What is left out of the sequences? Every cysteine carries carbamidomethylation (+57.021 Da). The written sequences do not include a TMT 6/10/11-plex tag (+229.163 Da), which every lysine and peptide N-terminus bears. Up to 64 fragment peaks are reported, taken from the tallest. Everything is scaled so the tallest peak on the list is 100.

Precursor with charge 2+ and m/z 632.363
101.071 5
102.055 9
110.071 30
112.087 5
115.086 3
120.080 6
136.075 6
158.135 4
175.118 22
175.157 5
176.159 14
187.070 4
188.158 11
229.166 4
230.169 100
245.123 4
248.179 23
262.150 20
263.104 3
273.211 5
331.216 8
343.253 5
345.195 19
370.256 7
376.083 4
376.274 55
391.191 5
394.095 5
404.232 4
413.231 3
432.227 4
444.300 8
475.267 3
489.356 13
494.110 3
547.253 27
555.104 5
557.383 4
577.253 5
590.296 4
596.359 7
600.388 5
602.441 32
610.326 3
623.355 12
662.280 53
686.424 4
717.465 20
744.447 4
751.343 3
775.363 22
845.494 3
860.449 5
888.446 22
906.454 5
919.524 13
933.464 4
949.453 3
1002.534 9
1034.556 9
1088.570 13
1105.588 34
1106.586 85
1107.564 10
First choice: SDDDIIK (75%); else DSDDIIK (20%)
Neutral mass: 1262.711 Da
Fragment annotation for the leading candidate: cleaved tag = 230.169 | y1 = 376.274 | a2 = 404.232 | b2 = 432.227 | y2 = 489.356 | b3 = 547.253 | y3 = 602.441 | parent-H2O^2 = 623.355 | b4 = 662.280 | y4 = 717.465 | b5 = 775.363 | a6 = 860.449 | b6 = 888.446

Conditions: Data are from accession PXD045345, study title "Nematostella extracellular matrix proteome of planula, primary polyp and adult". Species: Nematostella vectensis. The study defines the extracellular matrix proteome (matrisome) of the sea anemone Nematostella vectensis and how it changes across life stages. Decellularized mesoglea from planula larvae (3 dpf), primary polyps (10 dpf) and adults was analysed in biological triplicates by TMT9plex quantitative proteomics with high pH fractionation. Peptides were produced with trypsin as the protease. Instrument: Q Exactive.